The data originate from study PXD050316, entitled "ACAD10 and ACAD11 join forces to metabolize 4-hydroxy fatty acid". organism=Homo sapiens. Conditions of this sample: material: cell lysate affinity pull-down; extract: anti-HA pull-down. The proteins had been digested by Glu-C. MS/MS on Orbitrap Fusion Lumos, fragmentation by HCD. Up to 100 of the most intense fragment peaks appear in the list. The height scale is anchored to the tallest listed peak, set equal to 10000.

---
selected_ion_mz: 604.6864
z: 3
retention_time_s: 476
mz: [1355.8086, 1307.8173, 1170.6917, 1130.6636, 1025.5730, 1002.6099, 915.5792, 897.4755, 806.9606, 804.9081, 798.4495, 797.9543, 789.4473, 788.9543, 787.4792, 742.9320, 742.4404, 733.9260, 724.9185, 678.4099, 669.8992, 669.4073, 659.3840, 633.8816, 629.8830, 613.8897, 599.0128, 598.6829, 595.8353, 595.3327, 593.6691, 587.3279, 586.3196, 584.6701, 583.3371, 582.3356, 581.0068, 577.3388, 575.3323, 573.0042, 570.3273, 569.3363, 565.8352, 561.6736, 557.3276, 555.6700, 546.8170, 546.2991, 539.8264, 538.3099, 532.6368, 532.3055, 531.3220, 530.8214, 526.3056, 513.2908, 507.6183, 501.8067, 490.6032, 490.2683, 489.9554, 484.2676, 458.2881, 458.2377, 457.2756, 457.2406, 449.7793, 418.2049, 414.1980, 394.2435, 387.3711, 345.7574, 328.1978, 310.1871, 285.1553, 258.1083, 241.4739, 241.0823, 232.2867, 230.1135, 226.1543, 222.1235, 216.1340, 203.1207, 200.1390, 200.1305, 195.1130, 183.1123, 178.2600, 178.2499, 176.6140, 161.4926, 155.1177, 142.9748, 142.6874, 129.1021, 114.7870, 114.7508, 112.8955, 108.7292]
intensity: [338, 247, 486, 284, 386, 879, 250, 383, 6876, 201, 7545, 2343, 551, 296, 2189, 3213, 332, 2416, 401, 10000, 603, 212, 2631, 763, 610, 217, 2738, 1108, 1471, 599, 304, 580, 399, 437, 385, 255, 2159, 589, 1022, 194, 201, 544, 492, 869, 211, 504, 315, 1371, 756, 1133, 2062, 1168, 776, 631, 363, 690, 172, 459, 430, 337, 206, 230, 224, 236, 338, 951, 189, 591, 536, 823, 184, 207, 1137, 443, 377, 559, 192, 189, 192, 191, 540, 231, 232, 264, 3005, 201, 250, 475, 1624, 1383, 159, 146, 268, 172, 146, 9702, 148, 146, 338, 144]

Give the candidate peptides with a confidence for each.
AKQEPKQSKKLKNRE
P(correct): 0.99

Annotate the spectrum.
m/z 183.1123: b2-NH3
m/z 200.1390: b2
m/z 216.1340: int(SK)
m/z 226.1543: int(PK)
m/z 230.1135: int(QE-CO)
m/z 258.1083: int(QE)
m/z 310.1871: b3-H2O
m/z 328.1978: b3
m/z 394.2435: y6^2
m/z 418.2049: y3
m/z 449.7793: y7-NH3^2
m/z 457.2406: b4
m/z 458.2881: y7^2
m/z 501.8067: y8^2
m/z 513.2908: b9^2
m/z 538.3099: y13^3
m/z 546.2991: y4
m/z 557.3276: y9-NH3^2
m/z 565.8352: y9^2
m/z 577.3388: b10^2
m/z 581.0068: y14^3
m/z 598.6829: p-H2O^3
m/z 599.0128: p-NH3^3
m/z 629.8830: y10^2
m/z 633.8816: b11^2
m/z 659.3840: y5
m/z 669.4073: y11-H2O^2
m/z 669.8992: y11-NH3^2
m/z 678.4099: y11^2
m/z 733.9260: y12-H2O^2
m/z 742.9320: y12^2
m/z 787.4792: y6
m/z 797.9543: y13-H2O^2
m/z 798.4495: y13-NH3^2
m/z 806.9606: y13^2
m/z 897.4755: b8
m/z 915.5792: y7
m/z 1002.6099: y8
m/z 1025.5730: b9
m/z 1130.6636: y9
m/z 1355.8086: y11